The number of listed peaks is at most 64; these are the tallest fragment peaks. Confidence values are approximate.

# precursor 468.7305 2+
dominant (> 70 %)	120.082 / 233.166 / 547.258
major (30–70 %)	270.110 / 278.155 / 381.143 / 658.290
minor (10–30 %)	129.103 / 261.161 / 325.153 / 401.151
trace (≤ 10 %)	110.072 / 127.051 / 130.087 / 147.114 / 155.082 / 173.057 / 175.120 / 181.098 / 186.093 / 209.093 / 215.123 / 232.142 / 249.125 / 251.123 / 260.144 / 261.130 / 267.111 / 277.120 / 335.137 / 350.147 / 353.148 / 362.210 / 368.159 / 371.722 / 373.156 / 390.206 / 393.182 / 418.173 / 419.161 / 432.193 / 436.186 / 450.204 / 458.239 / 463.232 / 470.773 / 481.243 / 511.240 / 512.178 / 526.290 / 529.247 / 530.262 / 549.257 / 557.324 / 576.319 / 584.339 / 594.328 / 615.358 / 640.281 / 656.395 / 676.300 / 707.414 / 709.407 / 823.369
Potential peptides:
* LFEPGDMK (very strong)
Molecular formula: C42H65N9O13S; Intensity explained: 74%; Cleavages seen: 7 of 7; Precursor neutral mass: 935.446 Da
Assignments:
233.17 a2
547.26 y5
120.08 F immonium
278.16 y2
270.11 internal PGD
658.29 y6-H2O
261.16 b2
129.10 y1-H2O
401.15 internal PGDM
147.11 y1
676.30 y6
529.25 y5-H2O
260.14 y2-H2O
450.20 y4
823.37 y7
277.12 internal FE
393.18 y3
130.09 y1-NH3
249.13 internal FE-CO
155.08 internal PG
261.13 y2-NH3
432.19 y4-H2O
362.21 a3
173.06 internal GD
390.21 b3

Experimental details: Sample source (organism): Homo sapiens. Fragmentation was carried out by HCD.